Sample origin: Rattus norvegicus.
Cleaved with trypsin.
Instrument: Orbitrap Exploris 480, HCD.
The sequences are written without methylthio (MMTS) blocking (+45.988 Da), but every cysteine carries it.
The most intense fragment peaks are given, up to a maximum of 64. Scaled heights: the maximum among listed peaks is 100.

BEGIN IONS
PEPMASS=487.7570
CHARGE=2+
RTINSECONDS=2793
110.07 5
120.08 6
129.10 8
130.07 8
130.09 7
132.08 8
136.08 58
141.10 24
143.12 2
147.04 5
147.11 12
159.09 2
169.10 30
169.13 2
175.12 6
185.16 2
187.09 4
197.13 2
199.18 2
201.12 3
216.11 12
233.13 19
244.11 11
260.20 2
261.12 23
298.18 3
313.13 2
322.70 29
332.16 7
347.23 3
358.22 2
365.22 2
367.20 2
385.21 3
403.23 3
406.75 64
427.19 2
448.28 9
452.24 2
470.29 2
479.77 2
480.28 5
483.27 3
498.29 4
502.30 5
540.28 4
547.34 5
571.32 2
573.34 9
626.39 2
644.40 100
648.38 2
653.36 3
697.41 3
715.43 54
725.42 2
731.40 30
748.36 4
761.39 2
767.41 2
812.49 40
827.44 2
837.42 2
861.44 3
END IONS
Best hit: GWSAAVVER
Probability correct: 90%
Modifications: none | Molecular formula: C43H67N13O13 | Monoisotopic mass: 973.4981 Da | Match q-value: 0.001 | Protein match: Protein 4.2 (Epb42, A6HPL9) | Position in protein: 89-97 | Species: Rattus norvegicus | Measured neutral mass: 973.499 Da | Residues whose order the peaks leave open: G1-W2, S3-A4, V7-E8
Annotation: 159.09 immonium W, 175.12 y1+, 216.11 a2+, 244.11 b2+, 313.13 b3-H2O+, 403.23 y3+, 502.30 y4+, 573.34 y5+, 731.40 y7+